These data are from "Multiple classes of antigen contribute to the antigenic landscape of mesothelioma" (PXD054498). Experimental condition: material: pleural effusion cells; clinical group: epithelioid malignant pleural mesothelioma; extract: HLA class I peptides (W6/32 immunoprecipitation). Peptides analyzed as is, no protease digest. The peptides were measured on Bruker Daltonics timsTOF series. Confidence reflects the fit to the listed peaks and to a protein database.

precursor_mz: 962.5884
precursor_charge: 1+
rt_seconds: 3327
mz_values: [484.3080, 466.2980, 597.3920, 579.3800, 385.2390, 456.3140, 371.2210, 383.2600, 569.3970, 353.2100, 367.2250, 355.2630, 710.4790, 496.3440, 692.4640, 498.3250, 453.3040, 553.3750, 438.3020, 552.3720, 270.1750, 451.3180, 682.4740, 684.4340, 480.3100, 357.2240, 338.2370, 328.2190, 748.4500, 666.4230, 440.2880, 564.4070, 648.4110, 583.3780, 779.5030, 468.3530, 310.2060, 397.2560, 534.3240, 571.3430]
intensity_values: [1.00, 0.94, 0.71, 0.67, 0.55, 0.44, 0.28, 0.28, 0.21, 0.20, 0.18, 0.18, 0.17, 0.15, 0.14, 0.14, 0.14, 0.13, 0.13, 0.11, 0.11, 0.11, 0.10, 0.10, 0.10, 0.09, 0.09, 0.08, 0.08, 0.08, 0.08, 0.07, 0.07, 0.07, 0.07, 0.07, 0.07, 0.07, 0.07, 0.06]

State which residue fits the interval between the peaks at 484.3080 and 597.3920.
The distance between the peaks is 113.0840, which fits the residue mass of leucine or isoleucine (L/I), 113.0841.

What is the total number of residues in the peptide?
It contains 9 residues.

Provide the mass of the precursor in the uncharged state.
Taking the proton mass 1.00728 off the m/z and then multiplying by 1 gives 961.581 Da.

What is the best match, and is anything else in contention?
TIIGVILSF
Est. probability: 99%

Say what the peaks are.
484.3080 is b5, 466.2980 is b5-H2O, 597.3920 is b6, 579.3800 is b6-H2O, 385.2390 is b4, 456.3140 is a5, 383.2600 is int IIGV, 569.3970 is a6, 367.2250 is b4-H2O, 710.4790 is b7, 692.4640 is b7-H2O, 270.1750 is int IGV, 682.4740 is a7, 328.2190 is b3, 748.4500 is y7, 779.5030 is b8-H2O

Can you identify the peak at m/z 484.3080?
It is b5 at m/z 484.3080: the first 5 residues (TIIGV), charge 1+.

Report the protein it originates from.
Nck-associated protein 1 (NCKAP1, Q9Y2A7), residues 908 to 916; number of other genes with the same peptide: 1.

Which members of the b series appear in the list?
b3, b4, b5, b6 and b7.

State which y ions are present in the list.
y7.